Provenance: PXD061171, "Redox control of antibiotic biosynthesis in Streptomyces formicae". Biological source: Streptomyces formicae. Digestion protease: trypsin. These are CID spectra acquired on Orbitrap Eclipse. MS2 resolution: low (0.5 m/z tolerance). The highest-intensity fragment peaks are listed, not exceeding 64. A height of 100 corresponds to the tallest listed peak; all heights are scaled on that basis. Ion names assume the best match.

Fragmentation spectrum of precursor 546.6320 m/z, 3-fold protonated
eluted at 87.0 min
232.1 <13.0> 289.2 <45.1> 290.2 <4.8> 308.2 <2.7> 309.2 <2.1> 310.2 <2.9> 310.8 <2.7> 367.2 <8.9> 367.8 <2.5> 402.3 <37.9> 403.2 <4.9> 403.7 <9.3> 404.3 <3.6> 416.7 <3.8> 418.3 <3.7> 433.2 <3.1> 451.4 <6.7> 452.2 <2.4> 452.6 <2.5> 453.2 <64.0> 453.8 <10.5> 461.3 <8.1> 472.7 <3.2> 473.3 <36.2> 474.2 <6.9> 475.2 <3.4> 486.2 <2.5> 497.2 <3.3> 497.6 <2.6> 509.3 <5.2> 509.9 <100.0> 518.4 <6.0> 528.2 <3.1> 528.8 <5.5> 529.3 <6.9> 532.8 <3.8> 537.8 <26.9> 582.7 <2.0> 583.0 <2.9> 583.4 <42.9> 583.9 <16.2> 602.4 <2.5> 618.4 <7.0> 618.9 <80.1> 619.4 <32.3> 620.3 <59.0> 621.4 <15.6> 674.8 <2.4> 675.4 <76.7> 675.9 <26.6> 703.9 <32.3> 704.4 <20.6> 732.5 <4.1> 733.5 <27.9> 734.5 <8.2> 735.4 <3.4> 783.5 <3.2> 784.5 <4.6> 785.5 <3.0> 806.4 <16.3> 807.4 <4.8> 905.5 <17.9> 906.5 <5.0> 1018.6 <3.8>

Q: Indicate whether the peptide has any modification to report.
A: Yes, a TMTpro tag on the N-terminus.

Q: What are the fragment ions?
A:
ion	m/z
y2	232.1
y3	289.2
y7 2+	367.2
y4	402.3
y4 13C	403.2
b5 2+	403.7
y8 2+	416.7
b6 2+	453.2
y5	473.3
y5 13C	474.2
y10 2+ or b7 2+	509.9
b8 2+	583.4
b9 2+	618.9
y6 or b3	620.3
b10 2+	675.4
b11 2+	703.9
b12 2+	732.5
y7	733.5
y7 13C	734.5
b5	806.4
b5 13C	807.4
b6	905.5
b6 13C	906.5

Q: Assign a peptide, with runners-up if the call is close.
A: [+304.2071]-EDADAVLFAIGGR
Confidence in the match: 99%

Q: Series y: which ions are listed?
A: y2, y3, y4, y5, y7 and y8.

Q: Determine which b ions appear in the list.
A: b5, b6, b8, b9, b10, b11 and b12.

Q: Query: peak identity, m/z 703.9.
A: For m/z 703.9, the assignment is b11 2+: the first 11 residues (EDADAVLFAIG), charge 2+.